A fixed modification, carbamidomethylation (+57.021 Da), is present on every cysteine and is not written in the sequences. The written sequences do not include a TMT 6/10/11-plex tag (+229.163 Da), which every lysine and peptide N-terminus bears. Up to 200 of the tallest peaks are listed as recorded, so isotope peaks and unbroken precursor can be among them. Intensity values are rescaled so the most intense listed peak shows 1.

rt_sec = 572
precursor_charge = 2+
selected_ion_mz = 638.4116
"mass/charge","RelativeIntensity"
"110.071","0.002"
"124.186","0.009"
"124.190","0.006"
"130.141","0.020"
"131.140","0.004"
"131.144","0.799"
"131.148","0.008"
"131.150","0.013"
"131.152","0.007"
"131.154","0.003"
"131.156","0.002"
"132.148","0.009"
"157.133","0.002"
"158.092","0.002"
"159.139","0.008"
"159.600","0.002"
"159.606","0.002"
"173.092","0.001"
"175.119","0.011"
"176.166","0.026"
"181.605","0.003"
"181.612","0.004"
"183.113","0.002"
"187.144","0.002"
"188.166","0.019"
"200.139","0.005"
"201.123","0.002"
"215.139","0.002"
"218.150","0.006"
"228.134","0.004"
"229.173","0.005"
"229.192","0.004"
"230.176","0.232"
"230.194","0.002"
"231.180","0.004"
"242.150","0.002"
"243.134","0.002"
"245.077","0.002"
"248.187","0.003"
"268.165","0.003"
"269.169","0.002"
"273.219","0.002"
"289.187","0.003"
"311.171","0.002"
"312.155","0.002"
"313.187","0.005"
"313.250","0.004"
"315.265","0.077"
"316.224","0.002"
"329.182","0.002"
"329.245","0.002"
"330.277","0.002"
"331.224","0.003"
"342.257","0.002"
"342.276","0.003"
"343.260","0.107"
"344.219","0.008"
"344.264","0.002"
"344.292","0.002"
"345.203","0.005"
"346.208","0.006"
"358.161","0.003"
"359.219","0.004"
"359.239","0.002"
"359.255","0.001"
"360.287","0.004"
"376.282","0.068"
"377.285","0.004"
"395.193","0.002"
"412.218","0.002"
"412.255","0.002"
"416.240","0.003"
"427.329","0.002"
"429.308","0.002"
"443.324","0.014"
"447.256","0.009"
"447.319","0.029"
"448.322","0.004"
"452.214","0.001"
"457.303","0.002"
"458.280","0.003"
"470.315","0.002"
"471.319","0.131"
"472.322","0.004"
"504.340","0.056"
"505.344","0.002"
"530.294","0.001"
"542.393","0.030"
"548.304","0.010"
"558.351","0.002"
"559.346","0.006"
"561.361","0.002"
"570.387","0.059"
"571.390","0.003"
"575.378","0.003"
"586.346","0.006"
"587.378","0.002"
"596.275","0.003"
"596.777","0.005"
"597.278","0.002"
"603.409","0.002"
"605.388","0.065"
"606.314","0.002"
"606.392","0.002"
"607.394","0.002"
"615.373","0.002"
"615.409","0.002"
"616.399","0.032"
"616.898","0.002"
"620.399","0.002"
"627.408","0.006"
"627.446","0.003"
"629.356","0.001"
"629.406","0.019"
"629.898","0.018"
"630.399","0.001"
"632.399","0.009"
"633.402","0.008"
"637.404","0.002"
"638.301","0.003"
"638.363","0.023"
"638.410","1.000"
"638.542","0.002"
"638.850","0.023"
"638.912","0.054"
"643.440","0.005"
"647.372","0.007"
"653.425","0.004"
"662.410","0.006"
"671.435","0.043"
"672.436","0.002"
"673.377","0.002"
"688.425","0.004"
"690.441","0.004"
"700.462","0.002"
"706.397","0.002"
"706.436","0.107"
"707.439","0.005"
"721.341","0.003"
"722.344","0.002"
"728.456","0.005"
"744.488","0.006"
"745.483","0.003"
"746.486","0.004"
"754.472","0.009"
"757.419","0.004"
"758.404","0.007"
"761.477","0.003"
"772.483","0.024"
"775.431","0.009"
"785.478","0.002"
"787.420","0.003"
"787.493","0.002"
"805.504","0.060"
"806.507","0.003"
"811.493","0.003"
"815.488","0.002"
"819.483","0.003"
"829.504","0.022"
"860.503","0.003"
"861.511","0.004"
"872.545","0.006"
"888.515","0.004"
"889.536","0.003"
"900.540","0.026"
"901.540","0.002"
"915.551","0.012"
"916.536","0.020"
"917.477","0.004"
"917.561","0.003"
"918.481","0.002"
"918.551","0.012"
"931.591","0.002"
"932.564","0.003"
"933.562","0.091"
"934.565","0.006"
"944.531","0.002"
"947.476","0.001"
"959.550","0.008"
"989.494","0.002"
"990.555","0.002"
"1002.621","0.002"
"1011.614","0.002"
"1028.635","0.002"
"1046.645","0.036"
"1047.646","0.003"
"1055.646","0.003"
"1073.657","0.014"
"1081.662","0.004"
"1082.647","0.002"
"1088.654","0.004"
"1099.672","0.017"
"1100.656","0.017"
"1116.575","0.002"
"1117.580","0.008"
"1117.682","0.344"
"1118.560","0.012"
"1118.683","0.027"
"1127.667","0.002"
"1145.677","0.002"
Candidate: IQVTTGAK
Confidence: 0.99
Lower-ranked matches: none
Formula: C51[13C]8H104N12[15N]2O16 | Theoretical neutral mass: 1274.7964 Da | Precursor mass error: +9.6 ppm | Intensity explained: 71% | Cleavages seen: 7 of 7 | Species: Escherichia coli | Peptide ends: one end was not made by the enzyme | Residues whose order the peaks leave open: none
Labelled peaks: prec 2+ = 638.410, reporter = 131.144, b_2 = 471.319, b_1 = 343.260, y_5 = 706.436, y_7 = 933.562, a_1 = 315.265, y_1 = 376.282, y_4 = 605.388, y_6 = 805.504, b_3 = 570.387, y_3 = 504.340, prec 2+ isotope = 638.912, b_4 = 671.435, a_3 = 542.393, y_2 = 447.319, b_7 = 900.540, b_5 = 772.483, b_6 = 829.504, y_7-NH3 = 916.536, reporter = 130.141, prec-H2O 2+ = 629.406, prec-NH3 2+ = 629.898, a_2 = 443.324, reporter = 131.150, y_7-H2O = 915.551, b_5-H2O = 754.472, reporter = 131.148, reporter = 131.152, y_7 isotope = 934.565, a_7 = 872.545, a_5 = 744.488, y_5 isotope = 707.439, a_4 = 643.440, y_5-NH3 2+ = 345.203, y_5-H2O = 688.425, reporter = 131.140, b_2 isotope = 472.322, b_4-H2O = 653.425, y_1 isotope = 377.285, y_2 isotope = 448.322, y_7-H2O 2+ = 458.280, b_6-H2O = 811.493, y_6 isotope = 806.507, b_3 isotope = 571.390, internal VT-H2O = 183.113, y_4-H2O = 587.378, y_4 isotope = 606.392, y_3 isotope = 505.344, b_1 isotope = 344.264, y_6-H2O = 787.493, y_2-H2O = 429.308, internal VT = 201.123, b_7 isotope = 901.540, b_4 isotope = 672.436, prec-NH3 2+ isotope = 630.399, y_1-NH3 = 359.255

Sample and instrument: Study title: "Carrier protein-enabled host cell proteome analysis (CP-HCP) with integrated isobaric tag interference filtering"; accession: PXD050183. Taxonomy: Escherichia coli. Sample conditions: strain: DH5-alpha; material: cell lysate digest; medium: LB broth. Enzymatic digestion was performed using trypsin. Instrument and fragmentation method: Orbitrap Fusion, HCD.